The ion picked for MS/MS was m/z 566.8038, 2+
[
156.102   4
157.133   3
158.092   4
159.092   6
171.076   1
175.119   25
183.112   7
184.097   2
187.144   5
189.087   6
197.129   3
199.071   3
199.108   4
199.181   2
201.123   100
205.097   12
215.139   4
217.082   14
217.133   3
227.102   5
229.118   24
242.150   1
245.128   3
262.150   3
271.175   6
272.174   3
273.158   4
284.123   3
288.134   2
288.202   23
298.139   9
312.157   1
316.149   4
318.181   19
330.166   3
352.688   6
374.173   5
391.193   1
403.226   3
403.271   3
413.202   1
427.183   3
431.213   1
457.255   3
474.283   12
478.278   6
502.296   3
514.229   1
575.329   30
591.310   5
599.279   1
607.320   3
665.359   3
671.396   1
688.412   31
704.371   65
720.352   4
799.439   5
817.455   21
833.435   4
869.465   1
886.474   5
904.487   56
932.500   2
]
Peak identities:
mz,ion
175.119,y1+ +R
288.202,y2+ +L
474.283,y3+ +W
575.329,y4+ +T
688.412,y5+ +L
817.455,y6+ +E
904.487,y7+ +S
229.118,b2+ +DL
316.149,b3+ +S
158.092,y1-NH3+
271.175,y2-NH3+
457.255,y3-NH3+
799.439,y6-H2O+
886.474,y7-H2O+
298.139,b3-H2O+
427.183,b4-H2O+
201.123,a2+
187.144,internal-LT-CO
189.087,internal-SE-CO
197.129,internal-LT-H2O
199.071,internal-SE-H2O
215.139,internal-LT
217.082,internal-SE
288.134,internal-TW
312.157,internal-LSE-H2O
330.166,internal-LSE
431.213,internal-SELT
159.092,imm(W)
Ranked matches: {"DLSELTWLR": "firm"}
Elemental formula: C51H81N13O16 | Calculated monoisotopic mass: 1131.5924 Da | Precursor mass error: +0.6 ppm | Intensity explained: 67% | Bonds covered: 7 of 8 | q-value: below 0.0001 | Species: Ruegeria pomeroyi

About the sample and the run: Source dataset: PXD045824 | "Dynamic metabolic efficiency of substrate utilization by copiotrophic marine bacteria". The study covers Alteromonas macleodii and Ruegeria pomeroyi DSS-3. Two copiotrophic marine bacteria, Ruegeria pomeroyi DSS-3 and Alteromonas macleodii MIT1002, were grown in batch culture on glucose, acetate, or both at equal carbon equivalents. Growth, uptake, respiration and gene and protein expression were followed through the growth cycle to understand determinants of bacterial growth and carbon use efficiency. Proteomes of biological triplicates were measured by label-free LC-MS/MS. Conditions of this sample: strain: DSS-3; material: cells; medium: acetate. enzyme=trypsin. Acquired on Orbitrap Fusion.